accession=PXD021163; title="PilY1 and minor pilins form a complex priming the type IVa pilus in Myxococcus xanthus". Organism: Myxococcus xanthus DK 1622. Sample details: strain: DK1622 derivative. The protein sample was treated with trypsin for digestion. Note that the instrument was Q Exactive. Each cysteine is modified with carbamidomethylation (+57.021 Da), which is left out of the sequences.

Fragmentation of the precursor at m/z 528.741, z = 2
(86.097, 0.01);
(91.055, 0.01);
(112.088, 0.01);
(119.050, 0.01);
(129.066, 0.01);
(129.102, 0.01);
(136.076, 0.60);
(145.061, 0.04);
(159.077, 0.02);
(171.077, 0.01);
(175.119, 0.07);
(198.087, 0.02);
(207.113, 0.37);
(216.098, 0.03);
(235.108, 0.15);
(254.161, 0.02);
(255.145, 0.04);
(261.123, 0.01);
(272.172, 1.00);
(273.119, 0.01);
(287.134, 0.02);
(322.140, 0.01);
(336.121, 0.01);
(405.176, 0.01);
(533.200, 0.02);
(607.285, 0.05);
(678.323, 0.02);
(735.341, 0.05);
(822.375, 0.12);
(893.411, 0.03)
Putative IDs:
1. YASGAGYDPR	99%
Modifications: none; Calculated monoisotopic mass: 1055.4672 Da; Share of listed intensity explained: 97%; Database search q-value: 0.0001; Source protein: Peptidase, M48 (Ste24 endopeptidase) family (MXAN_5933, Q1CZV3); Protein positions: 200-209; Organism: Myxococcus xanthus; Precursor neutral mass: 1055.467 Da
Fragment ions: 112.088 (immonium R-NH3); 129.066 (int. GA); 136.076 (immonium Y); 145.061 (int. SG); 159.077 (int. AS); 175.119 (y1); 198.087 (int. ASG-H2O); 207.113 (a2); 216.098 (int. ASG); 235.108 (b2); 254.161 (y2-H2O); 255.145 (y2-NH3); 272.172 (y2); 273.119 (int. SGAG); 287.134 (int. ASGA); 322.140 (b3); 336.121 (int. GYD); 607.285 (y5); 678.323 (y6); 735.341 (y7); 822.375 (y8); 893.411 (y9)